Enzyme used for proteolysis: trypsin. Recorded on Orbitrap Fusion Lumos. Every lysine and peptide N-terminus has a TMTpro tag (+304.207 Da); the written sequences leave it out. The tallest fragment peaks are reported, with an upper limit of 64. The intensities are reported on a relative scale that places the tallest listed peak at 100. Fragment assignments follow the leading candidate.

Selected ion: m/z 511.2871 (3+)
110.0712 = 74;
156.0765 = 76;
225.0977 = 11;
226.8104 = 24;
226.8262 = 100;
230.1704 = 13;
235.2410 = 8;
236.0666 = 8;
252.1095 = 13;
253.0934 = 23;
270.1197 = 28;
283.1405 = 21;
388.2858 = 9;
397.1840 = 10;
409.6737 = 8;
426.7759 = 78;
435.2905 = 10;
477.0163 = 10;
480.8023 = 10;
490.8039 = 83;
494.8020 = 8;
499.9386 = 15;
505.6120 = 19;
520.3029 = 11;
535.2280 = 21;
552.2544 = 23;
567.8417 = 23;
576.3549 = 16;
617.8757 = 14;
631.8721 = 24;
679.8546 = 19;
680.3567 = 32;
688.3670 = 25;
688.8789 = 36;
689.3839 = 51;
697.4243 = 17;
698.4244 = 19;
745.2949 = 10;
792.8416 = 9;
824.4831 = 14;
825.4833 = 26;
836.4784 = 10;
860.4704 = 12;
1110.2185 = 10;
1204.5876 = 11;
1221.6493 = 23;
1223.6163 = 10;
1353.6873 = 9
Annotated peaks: 156.0765 y1+ +H | 270.1197 y2+ +N | 552.2544 y5+ +PGQ | 426.7759 b2++ +KD | 490.8039 b3++ +Q | 567.8417 b5++ +PG | 631.8721 b6++ +Q | 252.1095 y2-H2O+ | 253.0934 y2-NH3+ | 535.2280 y5-NH3+ | 505.6120 precursor-NH3+++ | 283.1405 internal QPG | 397.1840 internal PGQN | 110.0712 imm H
Shortlist:
- KDQPGQNH 0.99
Molecular formula: C53[13C]14H108N16[15N]4O20
Calculated monoisotopic mass: 1530.8400 Da
Explained intensity: 46%
Bonds covered: 5 of 7
Observed mass: 1530.839 Da
Order not fixed by the main ion series: K1-D2, P4-G5